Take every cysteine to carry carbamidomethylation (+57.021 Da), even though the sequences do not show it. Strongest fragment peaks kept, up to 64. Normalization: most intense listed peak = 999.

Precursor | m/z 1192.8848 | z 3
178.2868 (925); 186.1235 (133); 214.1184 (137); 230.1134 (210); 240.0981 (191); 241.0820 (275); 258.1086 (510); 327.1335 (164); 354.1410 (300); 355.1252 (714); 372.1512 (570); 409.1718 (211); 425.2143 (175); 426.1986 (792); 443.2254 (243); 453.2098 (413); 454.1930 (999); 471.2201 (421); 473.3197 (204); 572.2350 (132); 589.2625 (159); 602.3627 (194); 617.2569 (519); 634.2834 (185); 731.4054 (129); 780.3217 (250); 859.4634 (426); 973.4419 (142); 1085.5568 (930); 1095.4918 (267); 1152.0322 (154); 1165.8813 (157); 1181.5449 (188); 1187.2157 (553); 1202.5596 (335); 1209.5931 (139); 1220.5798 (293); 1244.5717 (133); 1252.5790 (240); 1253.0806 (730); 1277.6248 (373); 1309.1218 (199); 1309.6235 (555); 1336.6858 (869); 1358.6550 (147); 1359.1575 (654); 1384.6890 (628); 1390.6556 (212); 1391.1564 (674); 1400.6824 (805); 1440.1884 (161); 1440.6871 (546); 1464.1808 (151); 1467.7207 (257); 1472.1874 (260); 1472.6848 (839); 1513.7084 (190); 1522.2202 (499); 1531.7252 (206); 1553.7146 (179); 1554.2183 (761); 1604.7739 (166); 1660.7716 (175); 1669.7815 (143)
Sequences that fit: {"QENVYYYITTLNENYHMPAM(ox)PEGAEEGIRK": "tentative", "QENVYYYITTLNENYHM(ox)PAMPEGAEEGIRK": "tentative"}
Localization is not certain.
Protein match: Pyruvate dehydrogenase E1 component (aceE, P0AFG9)
Species: Escherichia coli
Neutral mass: 3575.633 Da
Fragment matches for the leading candidate:
m/z 473.3197: y4
m/z 602.3627: y5
m/z 731.4054: y6
m/z 859.4634: y8
m/z 1085.5568: y10
m/z 1400.6824: y13
m/z 1531.7252: y14
m/z 973.4419: y17^2
m/z 1252.5790: y22^2
m/z 1309.1218: y23^2
m/z 1390.6556: y24^2
m/z 1472.1874: y25^2
m/z 1553.7146: y26^2
m/z 258.1086: b2
m/z 372.1512: b3
m/z 471.2201: b4
m/z 634.2834: b5
m/z 1336.6858: y13-CH4SO
m/z 1467.7207: y14-CH4SO
m/z 1513.7084: y14-H2O
m/z 1220.5798: y22-CH4SO^2
m/z 1358.6550: y24-CH4SO^2
m/z 1440.1884: y25-CH4SO^2
m/z 240.0981: b2-H2O
m/z 241.0820: b2-NH3
m/z 354.1410: b3-H2O
m/z 355.1252: b3-NH3
m/z 453.2098: b4-H2O
m/z 454.1930: b4-NH3
m/z 617.2569: b5-NH3
m/z 780.3217: b6-NH3
m/z 230.1134: a2
m/z 443.2254: a4
m/z 1187.2157: parent-NH3^3
m/z 186.1235: int(NV-CO)
m/z 214.1184: int(NV)
m/z 327.1335: int(YY)
m/z 589.2625: int(VYYY)
m/z 1309.6235: y23^2 13C
m/z 1391.1564: y24^2 13C
m/z 1472.6848: y25^2 13C

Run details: The biological material was derived from Escherichia coli. Recorded for this sample: run type: fraction series; strain: K12; material: affinity pull-down eluate from cell lysate; genotype: SPA-tagged yacL; treatment: anti-FLAG pull-down, bait YacL; extract: sulfo-SDA crosslinked tryptic peptides, peptide size exclusion fraction; fraction: SEC fraction 05. The sample was digested using trypsin. Instrument = Orbitrap Fusion Lumos.